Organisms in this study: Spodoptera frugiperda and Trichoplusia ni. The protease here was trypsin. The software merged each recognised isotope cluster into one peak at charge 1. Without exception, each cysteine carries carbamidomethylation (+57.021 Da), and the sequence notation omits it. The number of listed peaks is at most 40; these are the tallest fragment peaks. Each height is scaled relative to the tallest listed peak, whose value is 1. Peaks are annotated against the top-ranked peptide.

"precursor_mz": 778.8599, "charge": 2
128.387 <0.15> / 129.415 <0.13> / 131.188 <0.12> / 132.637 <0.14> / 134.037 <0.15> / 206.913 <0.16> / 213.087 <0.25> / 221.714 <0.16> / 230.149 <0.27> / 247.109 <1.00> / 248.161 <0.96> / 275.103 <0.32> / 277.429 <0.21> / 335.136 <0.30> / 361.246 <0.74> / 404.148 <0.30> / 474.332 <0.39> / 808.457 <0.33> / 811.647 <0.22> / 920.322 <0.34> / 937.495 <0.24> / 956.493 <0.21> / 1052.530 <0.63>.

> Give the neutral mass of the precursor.
1555.705 Da, calculated as (m/z − 1.00728) × 2.

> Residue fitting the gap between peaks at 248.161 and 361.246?
Gap 113.085: leucine or isoleucine (L/I), residue mass 113.084.

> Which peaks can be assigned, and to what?
mz,ion
248.16,y2
361.25,y3
474.33,y4
808.46,y7
937.50,y8
1052.53,y9
275.10,b2
404.15,b3
920.32,b8
230.15,y2-H2O
247.11,a2
335.14,internal NGY

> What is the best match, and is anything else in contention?
(pyro)-QYETDENGYIITK (almost certain, 99%)